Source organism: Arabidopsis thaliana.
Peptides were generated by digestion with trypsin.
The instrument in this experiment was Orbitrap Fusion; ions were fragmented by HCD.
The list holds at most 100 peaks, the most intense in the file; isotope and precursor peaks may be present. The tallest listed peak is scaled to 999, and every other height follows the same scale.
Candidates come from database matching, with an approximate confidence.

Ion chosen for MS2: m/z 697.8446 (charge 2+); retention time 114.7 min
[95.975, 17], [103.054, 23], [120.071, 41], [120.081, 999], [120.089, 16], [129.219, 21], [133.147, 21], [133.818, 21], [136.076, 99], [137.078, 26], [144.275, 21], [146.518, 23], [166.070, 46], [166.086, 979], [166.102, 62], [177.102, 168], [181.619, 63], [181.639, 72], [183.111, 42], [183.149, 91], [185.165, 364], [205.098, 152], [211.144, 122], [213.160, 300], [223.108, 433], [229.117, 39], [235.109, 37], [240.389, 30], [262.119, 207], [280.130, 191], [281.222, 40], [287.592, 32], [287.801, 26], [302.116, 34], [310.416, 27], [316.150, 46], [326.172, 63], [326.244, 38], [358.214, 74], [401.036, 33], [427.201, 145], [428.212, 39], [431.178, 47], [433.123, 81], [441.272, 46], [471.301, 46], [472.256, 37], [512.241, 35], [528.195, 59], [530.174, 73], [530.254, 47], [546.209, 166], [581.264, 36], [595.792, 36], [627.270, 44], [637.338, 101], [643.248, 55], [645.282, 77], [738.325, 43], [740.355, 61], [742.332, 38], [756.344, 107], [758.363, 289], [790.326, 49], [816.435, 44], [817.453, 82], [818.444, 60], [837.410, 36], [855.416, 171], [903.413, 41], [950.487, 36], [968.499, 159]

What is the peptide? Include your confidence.
IVLDSDDPLFGGF
Reliability: very strong, 99%
Alternatives: none

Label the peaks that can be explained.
[(120.081, "imm F"), (166.086, "y1"), (183.149, "internal PL-CO"), (185.165, "a2"), (205.098, "y2-H2O"), (211.144, "internal PL"), (213.160, "b2"), (223.108, "y2"), (229.117, "internal LD"), (262.119, "y3-H2O"), (280.130, "y3"), (316.150, "internal LDS"), (326.172, "internal DPL"), (326.244, "b3"), (358.214, "internal PLF"), (427.201, "y4"), (431.178, "internal LDSD"), (433.123, "internal DSDD"), (441.272, "b4"), (472.256, "internal PLFGG"), (637.338, "y6"), (740.355, "b7-H2O"), (758.363, "b7"), (837.410, "b8-H2O"), (855.416, "b8"), (950.487, "b9-H2O"), (968.499, "b9")]

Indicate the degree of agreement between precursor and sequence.
Error -1.4 ppm vs. calculated m/z 697.8456.

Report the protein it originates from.
1,4-alpha-glucan-branching enzyme 2-2, chloroplastic/amyloplastic (SBE2.2, Q9LZS3), residues 752 to 764 (not unique: other genes encoding it, 3).

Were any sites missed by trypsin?
Zero missed sites.